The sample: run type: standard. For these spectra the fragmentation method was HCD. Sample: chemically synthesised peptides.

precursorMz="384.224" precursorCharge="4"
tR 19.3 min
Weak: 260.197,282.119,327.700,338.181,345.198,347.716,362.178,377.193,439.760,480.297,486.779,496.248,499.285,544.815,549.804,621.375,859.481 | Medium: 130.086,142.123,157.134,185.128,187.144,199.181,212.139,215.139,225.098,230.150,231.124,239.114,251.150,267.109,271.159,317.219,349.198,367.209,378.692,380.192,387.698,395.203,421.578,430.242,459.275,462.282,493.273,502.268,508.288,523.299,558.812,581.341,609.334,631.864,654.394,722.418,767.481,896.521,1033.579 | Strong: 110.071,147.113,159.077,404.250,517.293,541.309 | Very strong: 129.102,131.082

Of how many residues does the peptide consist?
Number of residues: 14.

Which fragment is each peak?
147.113 y1+ +K, 260.197 y2+ +I, 317.219 y3+ +G, 404.250 y4+ +S, 541.309 y5+ +H, 271.159 y5++, 654.394 y6+ +I, 327.700 y6++, 767.481 y7+ +I, 896.521 y8+ +E, 1033.579 y9+ +H, 517.293 y9++, 345.198 y9+++, 581.341 y10++ +K, 631.864 y11++ +T, 421.578 y11+++, 459.275 y12+++ +L, 159.077 b2+ +SA, 609.334 b11++, 129.102 y1-H2O+, 130.086 y1-NH3+, 523.299 y5-H2O+, 439.760 y8-H2O++, 508.288 y9-H2O++, 131.082 a2+, 157.134 internal AL-CO, 185.128 internal AL, 187.144 internal LT-CO, 212.139 internal TK-H2O, 215.139 internal LT, 225.098 internal HS, 230.150 internal TK, 239.114 internal HE-CO, 251.150 internal IH, 267.109 internal HE, 282.119 internal HSG, 338.181 internal IHS, 349.198 internal TKH-H2O, 367.209 internal TKH, 377.193 internal KHE-H2O, 380.192 internal HEI, 395.203 internal KHE, 496.248 internal TKHE, 110.071 imm(H)

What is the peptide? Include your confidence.
SALTKHEIIHSGIK - secure, 99%

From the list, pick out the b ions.
b2 and b11.

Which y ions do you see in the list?
y1, y2, y3, y4, y5, y6, y7, y8, y9, y10, y11 and y12.